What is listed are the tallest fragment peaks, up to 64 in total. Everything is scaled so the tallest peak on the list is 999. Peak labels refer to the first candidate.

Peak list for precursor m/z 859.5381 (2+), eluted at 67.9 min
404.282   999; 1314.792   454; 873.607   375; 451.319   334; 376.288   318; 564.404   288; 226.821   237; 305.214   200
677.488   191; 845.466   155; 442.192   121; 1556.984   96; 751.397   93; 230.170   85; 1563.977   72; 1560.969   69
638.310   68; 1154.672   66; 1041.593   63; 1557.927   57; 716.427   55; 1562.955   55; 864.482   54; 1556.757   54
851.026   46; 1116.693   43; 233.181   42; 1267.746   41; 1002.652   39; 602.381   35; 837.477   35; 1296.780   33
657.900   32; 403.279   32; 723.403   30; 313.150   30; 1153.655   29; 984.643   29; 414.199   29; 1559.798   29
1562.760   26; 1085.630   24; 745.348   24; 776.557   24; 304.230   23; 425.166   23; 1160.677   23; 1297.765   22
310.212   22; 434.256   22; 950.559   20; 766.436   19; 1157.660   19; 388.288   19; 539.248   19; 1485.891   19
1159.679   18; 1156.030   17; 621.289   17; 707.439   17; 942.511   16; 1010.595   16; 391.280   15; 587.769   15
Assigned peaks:
- y1 +K[TMTpro], 451.319
- y2 +I, 564.404
- y3 +I, 677.488
- y4 +V, 776.557
- y5 +P, 873.607
- y6 +E, 1002.652
- y7 +N, 1116.693
- y9 +PT, 1314.792
- y9++, 657.900
- b1 +[TMTpro]-V, 404.282
- b3 +PT, 602.381
- b4 +N, 716.427
- b5 +E, 845.466
- b7 +PV, 1041.593
- b8 +I, 1154.672
- b9 +I, 1267.746
- y6-H2O, 984.643
- y9-H2O, 1296.780
- y9-NH3, 1297.765
- a1, 376.288
- precursor-NH3++, 851.026
- int. PVI, 310.212
- int. PTN, 313.150
- int. PTNE, 442.192
- int. PTNEP, 539.248
- int. PTNEPV, 638.310
- intact tag, 305.214
Peptide call: [TMTpro]-VPTNEPVIIK[TMTpro]
Est. probability: 99%
Mods: a TMTpro tag on the N-terminus and a TMTpro tag on K10
Molecular formula: C67[13C]14H138N14[15N]4O21
Calculated mass: 1717.0635 Da
Precursor error: -1.1 ppm
Matched intensity: 73%
Bond coverage: 8 of 9
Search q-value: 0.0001

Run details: The protein sample was treated with trypsin for digestion. Instrument for these spectra: Orbitrap Fusion Lumos.